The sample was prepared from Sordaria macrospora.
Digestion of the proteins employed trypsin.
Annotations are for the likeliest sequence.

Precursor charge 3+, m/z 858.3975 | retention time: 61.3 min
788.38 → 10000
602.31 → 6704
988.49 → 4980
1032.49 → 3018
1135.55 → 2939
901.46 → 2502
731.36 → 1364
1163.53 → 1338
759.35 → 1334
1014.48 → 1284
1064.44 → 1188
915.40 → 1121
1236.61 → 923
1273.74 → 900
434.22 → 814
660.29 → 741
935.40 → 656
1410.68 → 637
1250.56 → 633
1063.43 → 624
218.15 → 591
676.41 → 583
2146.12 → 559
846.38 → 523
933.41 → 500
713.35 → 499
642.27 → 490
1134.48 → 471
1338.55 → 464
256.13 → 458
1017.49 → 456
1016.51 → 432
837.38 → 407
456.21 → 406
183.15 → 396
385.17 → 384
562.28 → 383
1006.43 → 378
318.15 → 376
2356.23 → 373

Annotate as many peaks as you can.
218.15 (y2 +AK), 434.22 (y4 +SE), 602.31 (y6 +PA), 731.36 (y7 +E), 788.38 (y8 +G), 901.46 (y9 +L), 988.49 (y10 +S), 1135.55 (y11 +F), 1236.61 (y12 +T), 1410.68 (y14 +SS), 660.29 (b6), 759.35 (b7 +V), 846.38 (b8 +S), 933.41 (b9 +S), 1032.49 (b10 +V), 1163.53 (b11 +M), 1250.56 (b12 +S), 713.35 (y7-H2O), 642.27 (b6-H2O), 915.40 (b9-H2O), 1014.48 (b10-H2O), 256.13 (int(PAS)), 318.15 (int(SVM)), 385.17 (int(EPAS)), 456.21 (int(PASEA))

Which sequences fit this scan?
TKADDEVSSVMSSTFSLGEPASEAK
Confidence: highly likely

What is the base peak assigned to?
The peak at m/z 788.38 comes from y8, that is, the last 8 residues (GEPASEAK), charge 1+.

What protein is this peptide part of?
C2H2-type domain-containing protein (SMACR_01085, A0A8S8ZZ38), residues 134 to 158.